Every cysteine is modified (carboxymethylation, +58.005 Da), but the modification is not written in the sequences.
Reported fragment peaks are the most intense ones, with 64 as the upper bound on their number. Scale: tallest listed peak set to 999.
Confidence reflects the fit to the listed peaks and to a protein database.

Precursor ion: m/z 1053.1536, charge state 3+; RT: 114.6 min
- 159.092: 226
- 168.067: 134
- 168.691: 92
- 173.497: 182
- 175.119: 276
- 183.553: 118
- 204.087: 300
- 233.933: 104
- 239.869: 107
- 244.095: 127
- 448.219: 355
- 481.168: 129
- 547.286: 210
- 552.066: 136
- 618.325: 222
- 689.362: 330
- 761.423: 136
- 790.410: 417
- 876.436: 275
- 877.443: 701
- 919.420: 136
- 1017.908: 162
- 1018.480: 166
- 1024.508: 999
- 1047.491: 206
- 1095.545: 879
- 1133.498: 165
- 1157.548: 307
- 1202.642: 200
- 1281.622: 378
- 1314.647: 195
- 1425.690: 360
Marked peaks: y1 175.12 | y4 448.22 | y5 547.29 | y6 618.33 | y7 689.36 | y8 790.41 | y9 877.44 | y10 1024.51 | y11 1095.55 | y12 1281.62 | y14 1425.69 | b6 761.42 | b7 876.44 | parent-NH3 3+ 1047.49 | int. DQ 244.10 | imm W 159.09
Suggested sequence: WPNLIHDPLDQGNCAGSWAFSTAAVASDR
Confidence: 90%
Modifications: only the fixed ones; Calculated mass: 3156.4359 Da; Mass error: +1.0 ppm; Backbone bonds with an ion: 13 of 28; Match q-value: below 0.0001; Observed mass: 3156.439 Da; Residues the ladder does not order: W1-H6, P8-A15, G16-S17, A26-D28

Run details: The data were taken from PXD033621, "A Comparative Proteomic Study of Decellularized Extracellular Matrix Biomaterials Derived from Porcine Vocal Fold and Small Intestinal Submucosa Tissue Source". Sample species: Sus scrofa. Recorded for this sample: material: vocal fold; treatment: decellularized. Digest: trypsin. The measurements were made on Orbitrap Fusion.